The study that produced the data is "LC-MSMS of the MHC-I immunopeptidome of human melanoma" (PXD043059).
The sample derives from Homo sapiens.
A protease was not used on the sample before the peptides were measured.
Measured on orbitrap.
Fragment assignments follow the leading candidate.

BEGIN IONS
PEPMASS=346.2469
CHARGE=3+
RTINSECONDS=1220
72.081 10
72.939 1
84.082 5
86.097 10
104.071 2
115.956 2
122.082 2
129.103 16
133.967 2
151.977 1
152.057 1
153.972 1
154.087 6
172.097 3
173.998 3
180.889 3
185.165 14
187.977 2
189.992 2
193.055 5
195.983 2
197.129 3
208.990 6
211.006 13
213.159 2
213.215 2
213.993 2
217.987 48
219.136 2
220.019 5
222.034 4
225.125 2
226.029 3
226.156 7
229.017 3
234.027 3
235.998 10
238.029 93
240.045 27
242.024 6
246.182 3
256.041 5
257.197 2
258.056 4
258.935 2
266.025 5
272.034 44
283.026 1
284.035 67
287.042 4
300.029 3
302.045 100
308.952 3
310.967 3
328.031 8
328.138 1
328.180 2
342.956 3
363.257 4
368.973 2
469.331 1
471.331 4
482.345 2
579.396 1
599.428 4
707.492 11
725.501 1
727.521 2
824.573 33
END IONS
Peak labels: immonium V = 72.08 | immonium K-NH3 = 84.08 | immonium L/I = 86.10 | a2 = 185.17 | b2 = 213.16 | y2 = 246.18 | y8++ = 469.33 | y4 = 471.33 | y5 = 599.43 | y6 = 727.52 | y7 = 824.57
Candidate: VLPKKPKKV
Est. probability: 0.90
Runners-up: none close
Modifications: none
Molecular formula: C50H93N13O10
Explained intensity: 13%
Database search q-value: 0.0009
From protein: RecQ-like DNA helicase BLM (BLM, P54132)
Location: 866-874
Neutral mass: 1035.719 Da